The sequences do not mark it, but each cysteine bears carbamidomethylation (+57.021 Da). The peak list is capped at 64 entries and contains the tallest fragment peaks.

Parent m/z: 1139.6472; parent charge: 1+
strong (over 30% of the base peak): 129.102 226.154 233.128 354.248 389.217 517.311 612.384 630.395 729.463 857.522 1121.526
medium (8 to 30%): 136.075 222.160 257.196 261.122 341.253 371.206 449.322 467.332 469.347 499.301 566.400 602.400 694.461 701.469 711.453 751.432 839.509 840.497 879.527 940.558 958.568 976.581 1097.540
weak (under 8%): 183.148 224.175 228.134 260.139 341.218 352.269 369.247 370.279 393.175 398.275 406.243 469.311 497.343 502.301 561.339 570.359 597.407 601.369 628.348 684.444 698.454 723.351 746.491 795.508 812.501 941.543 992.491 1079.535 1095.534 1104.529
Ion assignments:
751.432 → y6
879.527 → y7
976.581 → y8
261.122 → b2
389.217 → b3
517.311 → b4
630.395 → b5
729.463 → b6
857.522 → b7
958.568 → b8
393.175 → y3-H2O
499.301 → b4-H2O
612.384 → b5-H2O
711.453 → b6-H2O
839.509 → b7-H2O
840.497 → b7-NH3
940.558 → b8-H2O
941.543 → b8-NH3
233.128 → a2
602.400 → a5
701.469 → a6
226.154 → internal PK
228.134 → internal VQ
257.196 → internal KK
341.218 → internal LVQ
341.253 → internal KLV
354.248 → internal PKK
370.279 → internal KKL
467.332 → internal PKKL
469.311 → internal KLVQ
469.347 → internal KKLV
566.400 → internal PKKLV
694.461 → internal PKKLVQ
136.075 → immonium Y
Putative peptide: YPKKLVQTY
How sure: 0.99
Modifications: none
Chemical formula: C55H86N12O14
Monoisotopic mass: 1138.6386 Da
Error: +1.1 ppm
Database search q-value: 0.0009
Measured neutral mass: 1138.640 Da

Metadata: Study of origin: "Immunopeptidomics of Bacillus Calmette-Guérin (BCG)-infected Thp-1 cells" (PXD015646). Recorded for this sample: organism: Homo sapiens infected with Mycobacterium bovis BCG; strain: THP-1; material: macrophage-like cells (PMA-differentiated); treatment: infection with BCG-GFP; extract: HLA class I-bound peptides (W6/32 immunoprecipitation); fraction: pooled even HPLC fractions. Take into account that no protease digestion was applied to these peptides. Instrument for these spectra: Orbitrap Fusion Lumos.